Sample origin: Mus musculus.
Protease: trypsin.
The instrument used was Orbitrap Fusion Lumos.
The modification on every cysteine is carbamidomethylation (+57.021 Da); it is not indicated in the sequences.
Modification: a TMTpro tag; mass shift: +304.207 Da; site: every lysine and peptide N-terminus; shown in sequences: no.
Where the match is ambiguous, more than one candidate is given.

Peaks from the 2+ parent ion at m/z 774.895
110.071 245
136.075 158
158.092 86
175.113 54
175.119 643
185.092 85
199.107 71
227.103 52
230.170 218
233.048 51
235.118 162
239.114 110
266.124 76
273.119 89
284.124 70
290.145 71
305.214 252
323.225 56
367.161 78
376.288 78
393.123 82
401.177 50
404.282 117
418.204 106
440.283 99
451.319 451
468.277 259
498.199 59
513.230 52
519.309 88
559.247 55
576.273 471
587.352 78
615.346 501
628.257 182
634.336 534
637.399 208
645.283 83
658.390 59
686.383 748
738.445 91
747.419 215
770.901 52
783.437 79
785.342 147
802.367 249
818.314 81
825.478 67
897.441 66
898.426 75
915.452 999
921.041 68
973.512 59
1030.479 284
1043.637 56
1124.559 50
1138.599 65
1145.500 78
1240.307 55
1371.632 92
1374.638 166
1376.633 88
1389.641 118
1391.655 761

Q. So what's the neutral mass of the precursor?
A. Applying (m/z − 1.00728) × 2 yields 1547.775 Da.

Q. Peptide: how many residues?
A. It has 11 residues.

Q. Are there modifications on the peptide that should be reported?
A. No, nothing to report.

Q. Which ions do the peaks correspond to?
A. {"y8": 915.452, "y1": 175.119, "b3": 634.336, "y5": 576.273, "y9": 1030.479, "intact tag": 305.214, "y7": 802.367, "b4": 747.419, "int(PEGTQD)": 628.257, "y7-17": 785.342, "b1": 404.282, "y3": 418.204, "y2-17": 273.119, "b2": 519.309, "y1-17": 158.092, "a1": 376.288, "y10": 1145.500, "y8-17": 898.426, "int(PE-28)": 199.107, "y2": 290.145, "int(PEG)": 284.124, "y8-18": 897.441, "b6": 973.512, "y5-17": 559.247, "int(PE)": 227.103, "int(PEGTQ)": 513.230, "y3-17": 401.177}

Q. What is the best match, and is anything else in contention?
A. VDDLPEGTQDR 0.99

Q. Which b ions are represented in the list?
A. b1, b2, b3, b4 and b6.

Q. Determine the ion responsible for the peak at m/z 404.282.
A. m/z 404.282 represents b1, namely the first residue (V), charge 1+.

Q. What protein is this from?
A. Sister chromatid cohesion protein DCC1 (DSCC1, Q14AI0), residues 333 to 343.

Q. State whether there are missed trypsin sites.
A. Missed sites: 0.